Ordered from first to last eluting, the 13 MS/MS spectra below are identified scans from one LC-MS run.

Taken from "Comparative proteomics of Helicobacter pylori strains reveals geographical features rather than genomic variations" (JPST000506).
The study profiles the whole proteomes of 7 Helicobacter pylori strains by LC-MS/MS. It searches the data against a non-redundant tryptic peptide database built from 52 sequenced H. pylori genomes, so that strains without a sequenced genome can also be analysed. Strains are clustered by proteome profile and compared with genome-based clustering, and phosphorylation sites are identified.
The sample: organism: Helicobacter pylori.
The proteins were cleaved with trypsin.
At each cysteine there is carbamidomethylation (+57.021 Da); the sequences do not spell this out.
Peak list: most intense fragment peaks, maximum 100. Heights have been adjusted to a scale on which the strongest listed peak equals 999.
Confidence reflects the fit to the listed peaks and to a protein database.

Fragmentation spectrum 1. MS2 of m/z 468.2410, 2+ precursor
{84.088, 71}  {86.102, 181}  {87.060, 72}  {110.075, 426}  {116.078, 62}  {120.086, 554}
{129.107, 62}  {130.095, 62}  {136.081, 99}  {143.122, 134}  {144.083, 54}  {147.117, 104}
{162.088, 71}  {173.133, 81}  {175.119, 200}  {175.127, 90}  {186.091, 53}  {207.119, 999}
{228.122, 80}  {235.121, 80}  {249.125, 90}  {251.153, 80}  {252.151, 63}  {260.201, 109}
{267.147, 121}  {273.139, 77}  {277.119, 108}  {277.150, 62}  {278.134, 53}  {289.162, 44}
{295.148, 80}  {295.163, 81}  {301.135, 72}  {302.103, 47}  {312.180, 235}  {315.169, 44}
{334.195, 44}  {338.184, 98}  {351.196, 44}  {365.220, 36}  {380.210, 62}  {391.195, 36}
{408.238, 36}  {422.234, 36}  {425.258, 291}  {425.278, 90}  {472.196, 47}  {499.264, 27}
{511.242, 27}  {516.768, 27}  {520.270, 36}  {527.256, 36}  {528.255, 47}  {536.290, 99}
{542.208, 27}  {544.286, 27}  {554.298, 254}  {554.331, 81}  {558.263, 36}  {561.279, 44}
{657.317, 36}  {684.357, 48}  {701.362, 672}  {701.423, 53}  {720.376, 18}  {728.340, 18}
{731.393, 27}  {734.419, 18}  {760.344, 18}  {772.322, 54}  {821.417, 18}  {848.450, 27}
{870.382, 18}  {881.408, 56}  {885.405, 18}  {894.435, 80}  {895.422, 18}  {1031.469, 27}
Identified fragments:
mz,ion
207.119,a2+
701.362,y5+
425.258,y3+
554.298,y4+
312.180,y2+
175.119,y1+
536.290,y4-H2O+
295.148,y2-NH3+
684.357,y5-NH3+
351.196,y5++
527.256,int. FEIH
408.238,y3-NH3+
848.450,y6+
Candidates, best first:
1. SFFEIHR [confident]
Mods: none
Monoisotopic mass: 934.4661 Da
Precursor error: +1.4 ppm

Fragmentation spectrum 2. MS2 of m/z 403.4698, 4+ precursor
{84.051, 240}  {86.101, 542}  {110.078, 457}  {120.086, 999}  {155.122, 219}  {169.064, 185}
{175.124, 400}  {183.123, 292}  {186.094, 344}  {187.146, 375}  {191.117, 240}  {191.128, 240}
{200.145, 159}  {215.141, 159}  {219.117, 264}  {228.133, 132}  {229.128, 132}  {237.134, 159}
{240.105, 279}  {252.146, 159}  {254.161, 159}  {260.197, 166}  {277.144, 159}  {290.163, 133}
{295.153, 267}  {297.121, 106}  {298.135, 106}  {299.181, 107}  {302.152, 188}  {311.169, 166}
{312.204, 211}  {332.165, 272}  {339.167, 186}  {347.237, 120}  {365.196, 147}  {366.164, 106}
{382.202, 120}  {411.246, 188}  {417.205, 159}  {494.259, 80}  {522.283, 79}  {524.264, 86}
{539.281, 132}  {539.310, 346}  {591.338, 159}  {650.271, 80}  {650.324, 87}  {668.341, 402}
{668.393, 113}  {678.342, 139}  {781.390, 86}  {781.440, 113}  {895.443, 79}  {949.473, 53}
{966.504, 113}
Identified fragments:
mz,ion
668.341,y5+
175.124,y1+
539.310,y4+
295.153,y2-NH3+
219.117,b2+
191.117,a2+
411.246,y3+
365.196,int. QVH
228.133,int. GGL
382.202,y6-H2O++
781.440,y6+
966.504,y8+
650.324,y5-H2O+
522.283,y4-NH3+
895.443,y7+
949.473,y8-NH3+
Candidates, best first:
1. AFAQGGLANLEQVHR [confident]
Mods: none
Monoisotopic mass: 1609.8325 Da
Precursor error: +10.9 ppm

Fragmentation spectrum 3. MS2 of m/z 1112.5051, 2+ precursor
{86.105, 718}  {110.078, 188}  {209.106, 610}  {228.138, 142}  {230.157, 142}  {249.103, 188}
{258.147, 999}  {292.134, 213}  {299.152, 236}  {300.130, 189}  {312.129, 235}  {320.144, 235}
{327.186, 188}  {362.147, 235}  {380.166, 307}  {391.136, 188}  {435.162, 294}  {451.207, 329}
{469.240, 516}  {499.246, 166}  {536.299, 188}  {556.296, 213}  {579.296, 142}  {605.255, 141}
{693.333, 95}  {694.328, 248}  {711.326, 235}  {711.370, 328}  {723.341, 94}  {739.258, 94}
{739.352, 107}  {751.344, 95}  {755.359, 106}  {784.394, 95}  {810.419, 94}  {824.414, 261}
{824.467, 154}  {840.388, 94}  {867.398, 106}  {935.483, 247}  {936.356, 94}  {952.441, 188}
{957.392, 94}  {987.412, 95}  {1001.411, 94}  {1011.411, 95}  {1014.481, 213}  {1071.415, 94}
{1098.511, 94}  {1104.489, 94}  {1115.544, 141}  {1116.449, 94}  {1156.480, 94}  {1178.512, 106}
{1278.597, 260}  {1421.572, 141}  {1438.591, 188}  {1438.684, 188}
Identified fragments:
mz,ion
258.147,b3+
469.240,y4+
711.370,y6+
380.166,int. NQH
824.414,y7+
1278.597,y10+
694.328,y6-NH3+
935.483,y8-NH3+
711.326,y11-NH3++
556.296,b6+
1438.684,y11+
230.157,a3+
1115.544,y9+
1421.572,y11-NH3+
1098.511,y9-NH3+
Candidates, best first:
1. SGIINATECYYQINQHANK [fairly confident]
Mods: only the fixed ones
Monoisotopic mass: 2223.0379 Da
Precursor error: -19.0 ppm
Source protein: Transaldolase (tal, P56108)
Protein's organism: Helicobacter pylori

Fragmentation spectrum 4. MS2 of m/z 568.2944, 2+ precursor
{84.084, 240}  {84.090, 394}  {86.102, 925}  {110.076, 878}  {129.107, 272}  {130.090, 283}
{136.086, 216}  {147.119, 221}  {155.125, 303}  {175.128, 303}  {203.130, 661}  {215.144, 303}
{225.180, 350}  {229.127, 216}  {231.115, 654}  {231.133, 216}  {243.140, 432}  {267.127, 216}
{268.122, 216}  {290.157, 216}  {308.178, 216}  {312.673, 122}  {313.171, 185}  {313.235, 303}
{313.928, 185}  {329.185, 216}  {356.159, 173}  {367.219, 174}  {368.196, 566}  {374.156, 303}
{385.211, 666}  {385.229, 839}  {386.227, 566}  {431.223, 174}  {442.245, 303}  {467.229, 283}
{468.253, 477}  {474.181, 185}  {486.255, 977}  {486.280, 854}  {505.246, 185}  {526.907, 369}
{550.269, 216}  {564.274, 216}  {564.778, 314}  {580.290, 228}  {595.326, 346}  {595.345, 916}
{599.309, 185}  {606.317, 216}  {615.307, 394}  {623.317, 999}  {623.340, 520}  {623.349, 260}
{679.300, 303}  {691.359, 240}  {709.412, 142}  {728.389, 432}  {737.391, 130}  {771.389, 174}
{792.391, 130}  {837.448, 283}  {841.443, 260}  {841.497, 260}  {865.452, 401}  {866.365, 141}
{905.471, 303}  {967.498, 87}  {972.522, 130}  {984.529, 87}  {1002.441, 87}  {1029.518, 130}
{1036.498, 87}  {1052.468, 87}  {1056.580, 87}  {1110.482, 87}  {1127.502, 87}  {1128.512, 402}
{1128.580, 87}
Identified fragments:
mz,ion
231.115,b2+
728.389,y6-CH4SO+
615.307,y5-CH4SO+
679.300,y5+
905.471,y7+
267.127,y4-NH3++
290.157,y2+
550.269,y4+
792.391,y6+
972.522,y8-CH4SO+
1036.498,y8+
Candidates, best first:
1. VMLIELM(+15.99)DR [fairly confident]
Mods: oxidation on M7
Monoisotopic mass: 1134.5777 Da
Precursor error: -3.0 ppm

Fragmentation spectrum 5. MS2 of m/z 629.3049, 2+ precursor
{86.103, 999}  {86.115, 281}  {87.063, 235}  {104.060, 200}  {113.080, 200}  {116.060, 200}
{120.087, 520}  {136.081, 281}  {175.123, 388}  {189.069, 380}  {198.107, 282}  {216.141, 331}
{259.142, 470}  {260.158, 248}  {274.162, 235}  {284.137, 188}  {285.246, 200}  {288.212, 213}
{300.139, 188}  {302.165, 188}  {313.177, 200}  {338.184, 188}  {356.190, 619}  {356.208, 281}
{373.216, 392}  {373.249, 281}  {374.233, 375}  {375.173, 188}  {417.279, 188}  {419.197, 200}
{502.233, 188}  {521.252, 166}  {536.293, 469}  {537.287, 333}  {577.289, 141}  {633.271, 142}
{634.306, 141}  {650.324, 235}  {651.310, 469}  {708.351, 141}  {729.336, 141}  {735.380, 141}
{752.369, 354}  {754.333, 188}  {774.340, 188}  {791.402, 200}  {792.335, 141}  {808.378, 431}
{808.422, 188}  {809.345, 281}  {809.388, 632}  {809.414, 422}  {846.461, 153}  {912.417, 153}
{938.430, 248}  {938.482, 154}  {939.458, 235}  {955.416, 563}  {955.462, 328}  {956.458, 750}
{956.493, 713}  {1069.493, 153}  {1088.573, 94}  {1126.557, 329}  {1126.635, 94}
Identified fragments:
mz,ion
956.458,y8+
809.388,y7+
356.190,y3-NH3+
259.142,y2-NH3+
536.293,y4+
651.310,y5+
373.216,y3+
175.123,y1+
189.069,b2+
752.369,y6+
537.287,y4+ isotope
1126.557,y10+
938.430,y8-H2O+
274.162,a3+
939.458,y8-NH3+
791.402,y7-H2O+
284.137,b3-H2O+
302.165,b3+
1069.493,y9+
634.306,y5-NH3+
792.335,y7-NH3+
Candidates, best first:
1. MGIFGTDYPTR [confident]
Mods: none
Monoisotopic mass: 1256.5860 Da
Precursor error: +7.4 ppm
Source protein: UDP-glucose 4-epimerase (AA977_05000, A0A1A9HD05)
Protein's organism: Helicobacter pylori

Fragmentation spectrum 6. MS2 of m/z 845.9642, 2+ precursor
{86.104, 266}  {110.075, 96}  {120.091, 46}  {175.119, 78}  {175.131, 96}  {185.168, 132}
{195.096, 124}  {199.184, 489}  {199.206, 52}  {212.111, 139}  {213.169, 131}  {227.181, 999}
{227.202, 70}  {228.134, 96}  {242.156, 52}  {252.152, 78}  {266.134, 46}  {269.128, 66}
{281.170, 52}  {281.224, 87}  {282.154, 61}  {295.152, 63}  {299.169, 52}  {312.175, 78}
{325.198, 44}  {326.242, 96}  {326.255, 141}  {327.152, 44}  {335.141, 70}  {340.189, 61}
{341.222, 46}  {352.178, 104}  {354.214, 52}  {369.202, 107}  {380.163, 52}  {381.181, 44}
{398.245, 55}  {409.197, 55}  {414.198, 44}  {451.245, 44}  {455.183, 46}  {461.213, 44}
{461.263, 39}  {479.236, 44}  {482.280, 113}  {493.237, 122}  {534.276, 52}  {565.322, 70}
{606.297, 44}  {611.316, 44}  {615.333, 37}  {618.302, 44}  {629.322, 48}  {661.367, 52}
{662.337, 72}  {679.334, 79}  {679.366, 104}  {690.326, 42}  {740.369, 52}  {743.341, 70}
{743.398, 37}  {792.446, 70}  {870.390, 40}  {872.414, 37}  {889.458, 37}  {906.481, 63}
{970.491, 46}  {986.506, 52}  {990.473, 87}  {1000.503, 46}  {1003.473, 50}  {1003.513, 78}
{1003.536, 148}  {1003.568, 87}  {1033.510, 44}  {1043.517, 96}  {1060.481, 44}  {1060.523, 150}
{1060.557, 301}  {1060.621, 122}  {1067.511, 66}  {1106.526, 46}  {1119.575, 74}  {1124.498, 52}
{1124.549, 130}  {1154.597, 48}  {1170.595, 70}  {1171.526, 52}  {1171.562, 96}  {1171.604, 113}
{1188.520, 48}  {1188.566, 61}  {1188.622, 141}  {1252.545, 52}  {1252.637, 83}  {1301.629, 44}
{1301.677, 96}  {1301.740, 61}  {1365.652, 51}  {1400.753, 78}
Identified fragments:
mz,ion
227.181,b2+
199.184,a2+
1060.557,y10-CH4SO+
1003.536,y9-CH4SO+
1188.622,y11-CH4SO+
1124.549,y10+
482.280,y4+
369.202,y3+
352.178,y3-NH3+
679.366,y6-CH4SO+
326.242,b3+
1252.637,y11+
175.119,y1+
312.175,y2+
792.446,y7-CH4SO+
565.322,y5-CH4SO+
743.341,y6+
1067.511,y9+
269.128,int. GPN
295.152,y2-NH3+
906.481,y8-CH4SO+
398.245,int. VIQG
299.169,int. IQG
534.276,y9++
1365.652,y12+
629.322,y5+
341.222,int. VIQ
970.491,y8+
618.302,y11-NH3++
Candidates, best first:
1. ILVIQGPNLNM(+15.99)LGHR [confident]
Mods: oxidation on M11
Monoisotopic mass: 1689.9348 Da
Precursor error: -12.4 ppm
Source protein: 3-dehydroquinate dehydratase (aroQ, Q48255)
Protein's organism: Helicobacter pylori

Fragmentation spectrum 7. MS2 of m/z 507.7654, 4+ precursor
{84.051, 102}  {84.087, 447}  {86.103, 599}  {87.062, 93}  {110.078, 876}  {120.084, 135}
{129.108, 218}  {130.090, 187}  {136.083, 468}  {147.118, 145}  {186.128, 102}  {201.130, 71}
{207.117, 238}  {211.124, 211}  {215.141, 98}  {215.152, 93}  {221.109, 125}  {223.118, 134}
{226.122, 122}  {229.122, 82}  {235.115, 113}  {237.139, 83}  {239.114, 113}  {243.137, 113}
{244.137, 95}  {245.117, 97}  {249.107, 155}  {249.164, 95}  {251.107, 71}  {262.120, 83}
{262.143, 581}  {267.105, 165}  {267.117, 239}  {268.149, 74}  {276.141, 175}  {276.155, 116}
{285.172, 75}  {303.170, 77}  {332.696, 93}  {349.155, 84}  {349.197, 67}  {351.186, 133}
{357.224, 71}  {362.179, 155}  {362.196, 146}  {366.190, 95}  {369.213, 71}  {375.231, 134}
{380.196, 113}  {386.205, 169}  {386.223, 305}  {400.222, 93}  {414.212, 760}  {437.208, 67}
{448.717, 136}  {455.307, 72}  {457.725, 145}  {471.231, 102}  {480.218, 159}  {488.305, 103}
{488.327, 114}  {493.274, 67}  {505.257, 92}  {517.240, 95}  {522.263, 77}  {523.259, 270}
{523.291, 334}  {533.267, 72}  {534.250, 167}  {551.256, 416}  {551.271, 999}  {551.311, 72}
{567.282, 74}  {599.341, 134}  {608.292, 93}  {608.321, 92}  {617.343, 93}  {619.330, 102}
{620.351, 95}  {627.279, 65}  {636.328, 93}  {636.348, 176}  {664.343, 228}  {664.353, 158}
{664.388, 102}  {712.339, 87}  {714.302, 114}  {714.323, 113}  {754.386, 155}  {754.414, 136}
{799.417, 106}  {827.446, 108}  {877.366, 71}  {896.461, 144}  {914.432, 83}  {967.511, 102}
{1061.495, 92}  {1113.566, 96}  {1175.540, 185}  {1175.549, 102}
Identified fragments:
mz,ion
551.271,b5+
414.212,b4+
262.143,y2+
386.223,a4+
211.124,b2-NH3+
130.090,y1-NH3+
276.141,b5++
534.250,b5-NH3+
480.218,int. NVHE
664.353,b6+
362.179,int. EHL-H2O
147.118,y1+
457.725,b8++
896.461,b8-H2O+
754.414,y6+
448.717,b8-H2O++
375.231,y3+
599.341,y5-H2O+
380.196,int. EHL
827.446,b7+
799.417,y13-NH3++
488.305,y4+
1175.549,b10+
471.231,b12+++
967.511,y8+
245.117,y2-NH3+
244.137,y2-H2O+
617.343,y5+
1061.495,b9+
349.155,int. SFN
914.432,b8+
522.263,b9-H2O++
285.172,b3+
268.149,b3-NH3+
533.267,b5-H2O+
357.224,y3-H2O+
493.274,y12+++
Candidates, best first:
1. ARGEHLYSFNVHELLDK [confident]
Mods: none
Monoisotopic mass: 2027.0225 Da
Precursor error: +4.9 ppm

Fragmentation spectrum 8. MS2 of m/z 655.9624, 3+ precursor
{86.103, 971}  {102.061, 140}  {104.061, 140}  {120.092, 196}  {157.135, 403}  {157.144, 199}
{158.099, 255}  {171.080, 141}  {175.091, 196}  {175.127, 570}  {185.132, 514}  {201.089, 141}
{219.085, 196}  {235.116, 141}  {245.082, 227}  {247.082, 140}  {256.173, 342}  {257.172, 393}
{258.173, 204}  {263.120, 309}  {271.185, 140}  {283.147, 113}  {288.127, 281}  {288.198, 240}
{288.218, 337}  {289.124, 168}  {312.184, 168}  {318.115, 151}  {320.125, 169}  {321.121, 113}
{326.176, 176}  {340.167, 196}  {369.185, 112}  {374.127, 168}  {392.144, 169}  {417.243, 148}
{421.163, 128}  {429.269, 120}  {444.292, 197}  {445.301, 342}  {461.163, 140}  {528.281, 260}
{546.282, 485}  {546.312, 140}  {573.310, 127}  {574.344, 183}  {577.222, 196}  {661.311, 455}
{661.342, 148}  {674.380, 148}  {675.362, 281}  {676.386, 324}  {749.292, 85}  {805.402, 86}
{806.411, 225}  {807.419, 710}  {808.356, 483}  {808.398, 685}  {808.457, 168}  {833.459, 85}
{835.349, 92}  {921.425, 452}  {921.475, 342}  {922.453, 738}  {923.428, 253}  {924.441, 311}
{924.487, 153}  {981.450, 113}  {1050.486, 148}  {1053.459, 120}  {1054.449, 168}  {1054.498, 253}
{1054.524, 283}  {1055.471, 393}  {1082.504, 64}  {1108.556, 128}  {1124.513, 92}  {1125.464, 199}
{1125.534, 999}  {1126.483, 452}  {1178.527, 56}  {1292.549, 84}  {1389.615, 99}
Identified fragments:
mz,ion
808.398,y6+
546.282,y4+
661.311,y5+
921.475,y7+
528.281,y4-H2O+
158.099,y1-NH3+
288.198,y2+
577.222,b6+
417.243,y3+
1050.486,y8+
271.185,y2-NH3+
1389.615,y13+
1292.549,y12+
1178.527,y10+
Candidates, best first:
1. AGVDSM(+15.99)PGGGAEIFDEEIR [confident]
Mods: oxidation on M6
Monoisotopic mass: 1964.8786 Da
Precursor error: -6.7 ppm

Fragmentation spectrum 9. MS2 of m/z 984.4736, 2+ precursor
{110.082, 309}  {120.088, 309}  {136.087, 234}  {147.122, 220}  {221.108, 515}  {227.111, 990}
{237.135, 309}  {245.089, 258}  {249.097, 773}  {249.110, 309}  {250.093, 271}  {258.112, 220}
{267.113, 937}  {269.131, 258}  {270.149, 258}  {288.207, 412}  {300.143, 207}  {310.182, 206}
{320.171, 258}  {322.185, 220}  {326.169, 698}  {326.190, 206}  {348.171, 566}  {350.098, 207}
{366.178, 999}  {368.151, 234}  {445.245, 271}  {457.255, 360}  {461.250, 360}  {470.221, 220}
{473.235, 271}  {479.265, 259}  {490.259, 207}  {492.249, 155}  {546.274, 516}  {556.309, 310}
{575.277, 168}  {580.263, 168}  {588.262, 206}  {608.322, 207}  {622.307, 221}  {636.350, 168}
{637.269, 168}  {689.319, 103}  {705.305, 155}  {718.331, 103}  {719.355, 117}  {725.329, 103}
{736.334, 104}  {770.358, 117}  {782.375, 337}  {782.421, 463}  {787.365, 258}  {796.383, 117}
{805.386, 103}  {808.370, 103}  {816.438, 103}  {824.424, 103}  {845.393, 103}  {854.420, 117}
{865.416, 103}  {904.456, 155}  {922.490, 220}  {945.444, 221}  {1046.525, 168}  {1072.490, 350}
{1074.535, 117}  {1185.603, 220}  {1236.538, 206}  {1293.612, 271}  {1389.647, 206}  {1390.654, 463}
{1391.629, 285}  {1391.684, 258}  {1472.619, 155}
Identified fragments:
mz,ion
366.178,b3+
267.113,b2+
249.097,b2-H2O+
326.169,int. PEV
348.171,b3-H2O+
782.421,y6+
457.255,y3+
461.250,b4-H2O+
556.309,y4+
479.265,b4+
945.444,y7+
922.490,b8+
608.322,y10-NH3++
310.182,y2+
1046.525,y8+
904.456,b8-H2O+
719.355,b6-NH3+
736.334,b6+
718.331,b6-H2O+
805.386,b7-H2O+
Candidates, best first:
1. EHVLQESVTYPEVFYK [confident]
Mods: none
Monoisotopic mass: 1966.9676 Da
Precursor error: -17.8 ppm
Source protein: Arginine--tRNA ligase (argS, A0A7K1NYI5)
Protein's organism: Helicobacter pylori

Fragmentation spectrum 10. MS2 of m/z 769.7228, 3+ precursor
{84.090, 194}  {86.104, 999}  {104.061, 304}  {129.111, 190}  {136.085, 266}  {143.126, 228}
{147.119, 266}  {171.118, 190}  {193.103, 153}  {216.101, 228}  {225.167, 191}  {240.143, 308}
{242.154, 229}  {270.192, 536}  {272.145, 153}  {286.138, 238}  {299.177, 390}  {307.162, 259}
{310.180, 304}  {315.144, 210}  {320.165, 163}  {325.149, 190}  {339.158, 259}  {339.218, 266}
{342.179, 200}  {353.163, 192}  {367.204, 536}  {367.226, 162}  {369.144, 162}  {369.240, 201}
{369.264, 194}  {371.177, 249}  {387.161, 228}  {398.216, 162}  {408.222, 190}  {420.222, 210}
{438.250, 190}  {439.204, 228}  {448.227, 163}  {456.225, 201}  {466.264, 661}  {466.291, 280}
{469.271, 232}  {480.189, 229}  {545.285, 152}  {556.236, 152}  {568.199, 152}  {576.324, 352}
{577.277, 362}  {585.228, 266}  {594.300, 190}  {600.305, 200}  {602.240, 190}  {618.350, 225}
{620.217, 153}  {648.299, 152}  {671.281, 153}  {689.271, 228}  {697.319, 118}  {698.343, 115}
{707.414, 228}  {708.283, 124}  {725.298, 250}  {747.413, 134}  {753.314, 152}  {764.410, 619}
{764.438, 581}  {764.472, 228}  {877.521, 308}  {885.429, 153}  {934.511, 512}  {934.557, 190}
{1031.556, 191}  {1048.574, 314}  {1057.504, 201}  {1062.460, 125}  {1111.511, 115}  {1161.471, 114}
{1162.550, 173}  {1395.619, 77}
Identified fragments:
mz,ion
466.264,y4+
764.438,y7+
270.192,b3+
367.204,y3+
299.177,int. GIQ
577.277,y5-NH3+
1048.574,y10+
877.521,y8+
310.180,y2+
147.119,y1+
387.161,int. TNNG
707.414,y6+
369.240,b4+
1057.504,b11+
342.179,int. NGIG
1031.556,y10-NH3+
934.557,y9+
1162.550,y11-NH3+
448.227,int. QVGY
320.165,int. VGY
747.413,y7-NH3+
1111.511,b12-NH3+
Candidates, best first:
1. VGIVSSQTNNGAMNGIGIQVGYK [fairly confident]
Mods: none
Monoisotopic mass: 2306.1689 Da
Precursor error: -9.7 ppm

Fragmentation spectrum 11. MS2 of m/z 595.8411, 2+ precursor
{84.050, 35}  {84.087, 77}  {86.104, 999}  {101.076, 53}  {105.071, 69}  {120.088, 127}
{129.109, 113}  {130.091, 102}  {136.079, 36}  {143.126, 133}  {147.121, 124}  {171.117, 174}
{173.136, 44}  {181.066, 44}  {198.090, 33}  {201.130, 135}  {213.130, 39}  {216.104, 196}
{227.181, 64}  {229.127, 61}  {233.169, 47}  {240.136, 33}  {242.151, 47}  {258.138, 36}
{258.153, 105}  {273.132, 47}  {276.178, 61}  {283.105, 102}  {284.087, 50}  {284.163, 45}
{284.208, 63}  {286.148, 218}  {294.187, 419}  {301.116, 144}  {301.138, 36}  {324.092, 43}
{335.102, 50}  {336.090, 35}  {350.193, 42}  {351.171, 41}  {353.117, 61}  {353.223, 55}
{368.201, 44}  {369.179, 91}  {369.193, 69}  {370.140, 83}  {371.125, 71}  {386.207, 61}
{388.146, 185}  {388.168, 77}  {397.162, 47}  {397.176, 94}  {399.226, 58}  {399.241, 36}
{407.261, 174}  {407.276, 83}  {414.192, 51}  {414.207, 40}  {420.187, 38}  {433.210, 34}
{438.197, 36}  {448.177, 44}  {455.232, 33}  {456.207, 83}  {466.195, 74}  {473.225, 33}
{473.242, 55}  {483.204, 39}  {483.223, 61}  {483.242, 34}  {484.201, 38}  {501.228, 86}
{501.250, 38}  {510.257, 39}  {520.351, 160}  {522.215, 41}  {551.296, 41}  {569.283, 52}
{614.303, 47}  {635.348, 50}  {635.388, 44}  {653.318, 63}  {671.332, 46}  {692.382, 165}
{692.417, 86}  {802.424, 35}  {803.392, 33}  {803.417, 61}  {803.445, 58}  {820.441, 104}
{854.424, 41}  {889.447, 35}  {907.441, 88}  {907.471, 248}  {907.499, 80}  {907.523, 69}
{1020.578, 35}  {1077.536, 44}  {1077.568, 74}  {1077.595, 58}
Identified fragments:
mz,ion
294.187,y2+
388.146,int. SQGD
171.117,b2+
407.261,y3+
692.382,y6+
520.351,y4+
301.116,int. QGD
820.441,y7+
130.091,y1-NH3+
907.499,y8+
284.208,b3+
653.318,b7-H2O+
803.417,y7-NH3+
386.207,int. GLSQ
399.226,int. GDIL
1077.595,y10+
353.223,b4-H2O+
671.332,b7+
635.388,y5+
1020.578,y9+
889.447,y8-H2O+
802.424,y7-H2O+
Candidates, best first:
1. LGLSQGDILFK [confident]
Mods: none
Monoisotopic mass: 1189.6707 Da
Precursor error: -2.5 ppm
Source protein: Urease accessory protein UreE (ureE, Q09064)
Protein's organism: Helicobacter pylori

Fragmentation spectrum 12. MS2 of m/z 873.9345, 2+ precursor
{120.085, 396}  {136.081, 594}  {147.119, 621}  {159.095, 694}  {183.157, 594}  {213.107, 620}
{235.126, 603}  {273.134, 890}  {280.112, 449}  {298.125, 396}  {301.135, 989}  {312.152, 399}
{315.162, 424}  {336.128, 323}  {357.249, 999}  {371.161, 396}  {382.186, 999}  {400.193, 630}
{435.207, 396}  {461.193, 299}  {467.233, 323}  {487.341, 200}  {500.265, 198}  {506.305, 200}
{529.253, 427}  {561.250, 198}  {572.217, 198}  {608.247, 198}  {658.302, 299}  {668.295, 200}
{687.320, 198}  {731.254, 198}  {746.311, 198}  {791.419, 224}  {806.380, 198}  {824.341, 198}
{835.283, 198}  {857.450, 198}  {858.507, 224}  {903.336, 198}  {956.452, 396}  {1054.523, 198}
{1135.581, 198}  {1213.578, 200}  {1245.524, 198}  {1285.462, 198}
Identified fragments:
mz,ion
357.249,y3+
382.186,b3-H2O+
301.135,b2+
273.134,a2+
400.193,b3+
529.253,b4+
312.152,int. DVP
956.452,b7+
791.419,y7+
687.320,b11-NH3++
Candidates, best first:
1. HYVEWQIGYDVPIK [fairly confident]
Mods: none
Monoisotopic mass: 1745.8777 Da
Precursor error: -13.3 ppm

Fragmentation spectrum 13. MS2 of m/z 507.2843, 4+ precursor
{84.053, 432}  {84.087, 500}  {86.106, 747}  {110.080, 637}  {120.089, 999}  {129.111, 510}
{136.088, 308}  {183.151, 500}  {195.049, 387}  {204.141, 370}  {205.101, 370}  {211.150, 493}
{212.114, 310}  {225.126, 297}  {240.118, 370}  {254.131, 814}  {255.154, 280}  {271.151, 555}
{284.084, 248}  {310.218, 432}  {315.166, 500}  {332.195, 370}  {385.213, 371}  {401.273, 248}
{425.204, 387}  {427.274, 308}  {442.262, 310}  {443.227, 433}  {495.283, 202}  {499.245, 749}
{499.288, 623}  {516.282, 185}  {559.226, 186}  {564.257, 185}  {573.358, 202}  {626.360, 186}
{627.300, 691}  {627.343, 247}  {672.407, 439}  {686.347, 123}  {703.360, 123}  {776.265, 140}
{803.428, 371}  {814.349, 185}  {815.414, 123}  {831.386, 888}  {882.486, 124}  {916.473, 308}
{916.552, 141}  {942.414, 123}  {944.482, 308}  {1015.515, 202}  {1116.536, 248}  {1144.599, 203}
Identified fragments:
mz,ion
831.386,b7+
254.131,b2-NH3+
499.245,b4+
627.300,b5+
271.151,b2+
129.111,immonium R
315.166,y3-NH3+
672.407,y6+
443.227,y4-NH3+
310.218,int. PIV
385.213,int. RLD
204.141,y2+
332.195,y3+
944.482,b8+
1144.599,b10+
573.358,y5+
1015.515,b9+
564.257,b10-NH3++
Candidates, best first:
1. NRLDQFGLAEPIVIQQGK [confident]
Mods: none
Monoisotopic mass: 2025.1007 Da
Precursor error: +3.6 ppm
Source protein: Protein translocase subunit SecD (secD, A0ABD7CE38)
Protein's organism: Helicobacter pylori